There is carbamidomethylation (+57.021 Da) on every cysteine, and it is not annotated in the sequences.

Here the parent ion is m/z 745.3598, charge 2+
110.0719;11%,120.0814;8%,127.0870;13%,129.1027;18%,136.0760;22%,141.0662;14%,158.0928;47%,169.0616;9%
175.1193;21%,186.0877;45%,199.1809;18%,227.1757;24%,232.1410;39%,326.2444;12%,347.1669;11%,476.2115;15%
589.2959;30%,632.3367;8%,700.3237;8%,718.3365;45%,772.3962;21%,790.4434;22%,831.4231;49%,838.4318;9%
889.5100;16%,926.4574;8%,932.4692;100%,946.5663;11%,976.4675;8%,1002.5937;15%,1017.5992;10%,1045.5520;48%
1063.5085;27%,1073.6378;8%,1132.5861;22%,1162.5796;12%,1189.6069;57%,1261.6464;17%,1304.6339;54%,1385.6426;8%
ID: NADGSLTLELEDGR
Probability correct: 99%
Mods: none
Chemical formula: C60H100N18O26
Error: -0.4 ppm
Intensity explained: 64%
Bonds covered: 12 of 13
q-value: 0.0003
Order not fixed by the main ion series: N1-A2
Ions assigned:
932.4692 y(8)
1189.6069 y(11)
1304.6339 y(12)
831.4231 y(7)
1045.5520 y(9)
158.0928 a(2)
718.3365 y(6)
186.0877 b(2)
232.1410 y(2)
589.2959 y(5)
1132.5861 y(10)
175.1193 y(1)
476.2115 y(4)
347.1669 y(3)
169.0616 b(2)-NH3
700.3237 y(6)-H2O

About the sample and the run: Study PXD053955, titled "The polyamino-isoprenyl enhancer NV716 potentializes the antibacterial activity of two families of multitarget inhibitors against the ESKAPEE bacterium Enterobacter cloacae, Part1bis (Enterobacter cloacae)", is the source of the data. Source species: Enterobacter cloacae. The sample: strain: ATCC 23355; material: cell lysate; extract: streptavidin enrichment of click-labelled proteins. Enzymatic digestion was performed using trypsin. Recorded on Q Exactive Plus. Fragment m/z values are singly charged equivalents where a charge could be assigned, and as recorded otherwise.